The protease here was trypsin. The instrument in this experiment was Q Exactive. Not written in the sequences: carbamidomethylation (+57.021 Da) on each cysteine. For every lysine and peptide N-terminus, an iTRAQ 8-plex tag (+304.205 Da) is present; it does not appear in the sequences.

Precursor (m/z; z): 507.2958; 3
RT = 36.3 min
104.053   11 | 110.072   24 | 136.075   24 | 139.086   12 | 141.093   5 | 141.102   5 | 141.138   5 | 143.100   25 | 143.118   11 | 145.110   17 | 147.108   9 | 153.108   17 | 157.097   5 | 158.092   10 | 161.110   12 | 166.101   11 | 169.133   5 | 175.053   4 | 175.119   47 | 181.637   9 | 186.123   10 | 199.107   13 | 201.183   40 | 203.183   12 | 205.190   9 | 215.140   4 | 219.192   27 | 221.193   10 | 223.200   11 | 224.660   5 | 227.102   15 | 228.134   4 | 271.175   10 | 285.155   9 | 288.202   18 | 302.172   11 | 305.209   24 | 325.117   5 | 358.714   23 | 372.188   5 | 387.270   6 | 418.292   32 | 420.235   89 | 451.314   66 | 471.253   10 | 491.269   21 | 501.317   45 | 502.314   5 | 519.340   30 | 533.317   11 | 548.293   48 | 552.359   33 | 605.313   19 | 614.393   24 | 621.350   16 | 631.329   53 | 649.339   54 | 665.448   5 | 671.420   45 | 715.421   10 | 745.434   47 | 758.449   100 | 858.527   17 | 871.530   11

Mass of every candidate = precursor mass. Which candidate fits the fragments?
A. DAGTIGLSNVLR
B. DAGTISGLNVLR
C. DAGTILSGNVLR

Answer B: DAGTISGLNVLR. b and y ions that find a matching peak: 10 for A, 12 for B and 10 for C.

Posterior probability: 99%
Peak assignments:
| m/z | ion |
|---|---|
| 158.092 | y1-NH3 |
| 175.119 | y1 |
| 215.140 | TI internal |
| 228.134 | LN internal |
| 271.175 | y2-NH3 |
| 285.155 | GLN internal |
| 288.202 | y2 |
| 302.172 | TIS internal |
| 305.209 | cleaved tag |
| 372.188 | SGLN internal |
| 387.270 | y3 |
| 420.235 | b1 |
| 491.269 | b2 |
| 501.317 | y4 |
| 548.293 | b3 |
| 614.393 | y5 |
| 621.350 | a4 |
| 631.329 | b4-H2O |
| 649.339 | b4 |
| 671.420 | y6 |
| 758.449 | y7 |
| 871.530 | y8 |